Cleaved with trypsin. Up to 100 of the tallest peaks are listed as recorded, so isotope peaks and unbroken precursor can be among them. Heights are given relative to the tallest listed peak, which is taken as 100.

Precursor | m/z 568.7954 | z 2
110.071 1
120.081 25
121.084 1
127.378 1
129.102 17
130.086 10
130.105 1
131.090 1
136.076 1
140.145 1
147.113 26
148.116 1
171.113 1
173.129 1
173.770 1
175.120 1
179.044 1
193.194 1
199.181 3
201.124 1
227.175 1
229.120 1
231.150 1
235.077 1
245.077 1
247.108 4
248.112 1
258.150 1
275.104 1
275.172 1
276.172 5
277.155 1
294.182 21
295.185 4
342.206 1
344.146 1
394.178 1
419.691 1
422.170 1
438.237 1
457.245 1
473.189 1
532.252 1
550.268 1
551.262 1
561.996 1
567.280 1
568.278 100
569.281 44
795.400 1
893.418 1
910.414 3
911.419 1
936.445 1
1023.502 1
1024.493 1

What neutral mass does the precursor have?
In daltons, 1135.576, from (m/z − 1.00728) × 2.

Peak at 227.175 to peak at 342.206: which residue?
The gap amounts to 115.031; the matching residue is aspartate (D) at residue mass 115.027.

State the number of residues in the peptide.
A total of 9 residues.

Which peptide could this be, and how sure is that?
* LLDEVEYQK (confidence 0.99)

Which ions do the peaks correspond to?
y1-H2O 129.10 | y1-NH3 130.09 | y1-H2O isotope 130.11 | y1-NH3 isotope 131.09 | Y immonium 136.08 | y1 147.11 | y1 isotope 148.12 | a2 199.18 | b2 227.18 | y2-NH3 258.15 | y2 275.17 | b3 342.21 | int. DEV 344.15 | y3 438.24 | int. DEVE 473.19 | y6 795.40 | y7 910.41 | y7 isotope 911.42 | y8 1023.50

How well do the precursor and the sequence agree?
From the calculated m/z, 568.7953, an error of +0.1 ppm follows.